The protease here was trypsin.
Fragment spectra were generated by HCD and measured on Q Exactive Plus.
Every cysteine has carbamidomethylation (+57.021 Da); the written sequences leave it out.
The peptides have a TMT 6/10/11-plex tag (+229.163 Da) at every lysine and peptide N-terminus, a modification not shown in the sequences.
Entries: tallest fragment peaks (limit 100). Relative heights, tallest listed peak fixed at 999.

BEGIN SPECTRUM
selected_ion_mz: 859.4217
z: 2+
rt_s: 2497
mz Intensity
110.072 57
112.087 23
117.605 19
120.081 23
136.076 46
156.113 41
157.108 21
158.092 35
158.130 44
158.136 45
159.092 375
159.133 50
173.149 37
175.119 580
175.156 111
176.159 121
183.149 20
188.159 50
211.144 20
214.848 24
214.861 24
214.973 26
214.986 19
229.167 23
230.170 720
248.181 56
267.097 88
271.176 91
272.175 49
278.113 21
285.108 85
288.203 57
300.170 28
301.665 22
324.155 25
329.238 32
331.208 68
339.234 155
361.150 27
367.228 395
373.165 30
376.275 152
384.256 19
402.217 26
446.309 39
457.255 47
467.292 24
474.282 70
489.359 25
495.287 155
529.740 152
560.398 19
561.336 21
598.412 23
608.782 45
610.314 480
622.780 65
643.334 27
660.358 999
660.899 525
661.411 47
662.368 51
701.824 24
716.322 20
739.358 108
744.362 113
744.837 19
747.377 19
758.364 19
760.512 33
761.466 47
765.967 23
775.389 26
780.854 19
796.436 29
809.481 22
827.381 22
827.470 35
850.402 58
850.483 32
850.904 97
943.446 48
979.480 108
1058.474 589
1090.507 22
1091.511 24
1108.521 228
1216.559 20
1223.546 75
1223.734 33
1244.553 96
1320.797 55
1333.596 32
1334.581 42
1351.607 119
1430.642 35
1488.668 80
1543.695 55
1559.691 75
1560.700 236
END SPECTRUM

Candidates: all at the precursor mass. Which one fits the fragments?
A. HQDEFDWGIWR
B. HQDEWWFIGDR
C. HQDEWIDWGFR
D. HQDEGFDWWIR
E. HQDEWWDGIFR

D - HQDEGFDWWIR. Matched b and y ions stand at 13 for A, 10 for B, 10 for C, 19 for D and 10 for E.

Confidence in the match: 0.99
Peak annotations:
mz,ion
110.07,imm. H
112.09,imm. R-NH3
120.08,imm. F
157.11,y1-H2O
158.09,y1-NH3
159.09,imm. W
175.12,y1
230.17,intact tag
271.18,y2-NH3
272.18,int WI-CO
288.20,y2
300.17,int WI
339.23,a1
367.23,b1
373.17,int WW
457.26,y3-NH3
467.29,a2
474.28,y3
495.29,b2
529.74,b7++
610.31,b3
622.78,b8++
643.33,y4-NH3
660.36,y4
739.36,b4
758.36,y5-NH3
775.39,y5
850.90,prec-NH3++
943.45,b6
979.48,y7
1058.47,b7
1090.51,y8-H2O
1091.51,y8-H2O isotope
1108.52,y8
1216.56,a8
1223.55,y9
1244.55,b8
1333.60,y10-H2O
1334.58,y10-NH3
1351.61,y10
1430.64,b9